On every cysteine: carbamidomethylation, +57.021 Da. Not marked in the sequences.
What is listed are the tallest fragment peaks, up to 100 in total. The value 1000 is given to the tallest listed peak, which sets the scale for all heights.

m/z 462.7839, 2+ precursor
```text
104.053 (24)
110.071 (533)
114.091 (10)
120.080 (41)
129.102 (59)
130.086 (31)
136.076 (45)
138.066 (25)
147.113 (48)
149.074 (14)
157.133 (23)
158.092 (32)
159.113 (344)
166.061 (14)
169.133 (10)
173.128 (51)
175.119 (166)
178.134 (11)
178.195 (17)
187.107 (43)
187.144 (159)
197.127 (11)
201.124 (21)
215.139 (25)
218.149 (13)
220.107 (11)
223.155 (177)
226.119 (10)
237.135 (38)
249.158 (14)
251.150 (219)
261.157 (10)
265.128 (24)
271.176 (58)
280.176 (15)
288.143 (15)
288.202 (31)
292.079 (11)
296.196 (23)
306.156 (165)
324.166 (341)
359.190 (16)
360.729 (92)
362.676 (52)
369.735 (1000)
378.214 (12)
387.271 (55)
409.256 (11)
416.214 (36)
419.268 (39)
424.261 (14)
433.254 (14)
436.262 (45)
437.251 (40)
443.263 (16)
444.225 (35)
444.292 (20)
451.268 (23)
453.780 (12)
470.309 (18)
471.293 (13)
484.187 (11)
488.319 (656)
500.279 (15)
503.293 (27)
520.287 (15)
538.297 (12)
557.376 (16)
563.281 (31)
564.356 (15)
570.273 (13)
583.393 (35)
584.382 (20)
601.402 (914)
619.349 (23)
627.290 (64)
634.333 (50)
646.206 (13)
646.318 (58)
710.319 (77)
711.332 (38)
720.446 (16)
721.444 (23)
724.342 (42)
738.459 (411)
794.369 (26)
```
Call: SVHLTVLR (99%)
PTMs: none
Formula: C41H73N13O11
Error: -2.2 ppm
Cleavages seen: 7 of 7
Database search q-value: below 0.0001
Protein: Noggin (NOG, Q13253)
Position in protein: 197-204
Interpreted peaks:
369.735 y(6)²⁺
601.402 y(5)
488.319 y(4)
110.071 immonium H
738.459 y(6)
159.113 a(2)
324.166 b(3)
251.150 internal-HL
223.155 internal-HL-CO
175.119 y(1)
306.156 b(3)-H2O
187.144 internal-LT-CO
360.729 y(6)-H2O²⁺
271.176 y(2)-NH3
387.271 y(3)
173.128 internal-TV-CO
187.107 b(2)
437.251 b(4)
419.268 y(7)²⁺
237.135 internal-VH
583.393 y(5)-H2O
158.092 y(1)-NH3
288.202 y(2)
215.139 internal-LT
619.349 b(6)-H2O
451.268 internal-VHLT
201.124 internal-TV
584.382 y(5)-NH3
470.309 y(4)-H2O
720.446 y(6)-H2O
520.287 b(5)-H2O
471.293 y(4)-NH3
538.297 b(5)
453.780 parent-H2O²⁺
197.127 internal-LT-H2O
409.256 a(4)

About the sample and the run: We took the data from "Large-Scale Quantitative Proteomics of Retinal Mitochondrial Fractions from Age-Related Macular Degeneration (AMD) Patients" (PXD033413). Sample species: Homo sapiens. Experimental condition: material: retinal pigment epithelium, organelle-enriched fraction; clinical group: early AMD (Minnesota Grading System stage 2). The peptides come from proteins digested with trypsin. The mass spectrometer was Orbitrap Fusion Lumos.